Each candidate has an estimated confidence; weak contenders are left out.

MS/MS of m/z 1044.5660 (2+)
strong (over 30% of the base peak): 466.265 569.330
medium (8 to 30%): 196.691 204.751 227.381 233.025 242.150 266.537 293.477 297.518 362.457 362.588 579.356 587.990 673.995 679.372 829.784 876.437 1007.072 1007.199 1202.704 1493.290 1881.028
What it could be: {"(pyro)-QILQILDQDELVQPPLDK": "60%"}
Assignments: 466.265: b4+ | 569.330: y5+ | 579.356: b5+ | 679.372: y6-H2O+

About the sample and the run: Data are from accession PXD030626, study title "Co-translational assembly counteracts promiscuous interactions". Sample origin: Saccharomyces cerevisiae. The sample: material: affinity pull-down eluate. Digested with trypsin. Instrument: Orbitrap Fusion Lumos. The peak lists were processed by MaxQuant, which moves fragments of known charge to their 1+ m/z.